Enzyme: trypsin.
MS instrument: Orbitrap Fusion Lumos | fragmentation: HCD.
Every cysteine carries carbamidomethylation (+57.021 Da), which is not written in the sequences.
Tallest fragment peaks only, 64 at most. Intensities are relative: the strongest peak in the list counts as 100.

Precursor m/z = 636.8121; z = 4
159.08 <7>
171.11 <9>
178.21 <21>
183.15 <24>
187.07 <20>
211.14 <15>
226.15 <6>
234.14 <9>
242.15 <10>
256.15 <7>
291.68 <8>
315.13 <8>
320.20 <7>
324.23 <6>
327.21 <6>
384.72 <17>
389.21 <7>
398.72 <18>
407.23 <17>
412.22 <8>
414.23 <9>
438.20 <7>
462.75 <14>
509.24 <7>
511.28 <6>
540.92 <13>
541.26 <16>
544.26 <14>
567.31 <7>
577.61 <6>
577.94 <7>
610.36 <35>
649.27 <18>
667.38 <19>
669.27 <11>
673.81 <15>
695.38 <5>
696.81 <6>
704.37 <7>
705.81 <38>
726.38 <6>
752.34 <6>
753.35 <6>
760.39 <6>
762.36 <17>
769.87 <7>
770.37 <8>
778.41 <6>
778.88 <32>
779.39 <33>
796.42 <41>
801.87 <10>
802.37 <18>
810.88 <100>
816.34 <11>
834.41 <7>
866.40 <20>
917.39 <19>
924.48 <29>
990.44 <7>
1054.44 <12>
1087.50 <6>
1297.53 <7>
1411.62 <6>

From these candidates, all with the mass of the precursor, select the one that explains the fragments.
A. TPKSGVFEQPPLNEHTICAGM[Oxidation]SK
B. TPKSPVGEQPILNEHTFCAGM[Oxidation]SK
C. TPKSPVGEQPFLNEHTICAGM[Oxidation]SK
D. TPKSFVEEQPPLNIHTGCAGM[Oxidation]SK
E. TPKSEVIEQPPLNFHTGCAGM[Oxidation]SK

B
Matched fragment ions of the b and y series: 6 for A, 22 for B, 17 for C, 6 for D and 6 for E.

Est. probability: 0.99
Fragment ions: 234.14: y2; 438.20: y4; 509.24: y5; 669.27: y6; 816.34: y7; 917.39: y8; 1054.44: y9; 1297.53: y11; 649.27: y11^2; 705.81: y12^2; 762.36: y13^2; 810.88: y14^2; 540.92: y14^3; 327.21: b3; 414.23: b4; 256.15: b5^2; 610.36: b6; 667.38: b7; 796.42: b8; 398.72: b8^2; 924.48: b9; 462.75: b9^2; 752.34: y7-64; 990.44: y9-64; 673.81: y12-64^2; 696.81: y12-18^2; 753.35: y13-18^2; 778.88: y14-64^2; 801.87: y14-18^2; 802.37: y14-17^2; 866.40: y15-17^2; 778.41: b8-18; 779.39: b8-17; 171.11: a2; 159.08: internal-GE-28; 183.15: internal-PI-28; 187.07: internal-GE; 211.14: internal-PI; 226.15: internal-PK; 315.13: internal-GEQ; 324.23: internal-PIL; 567.31: internal-PILNE; 541.26: y14^3 13C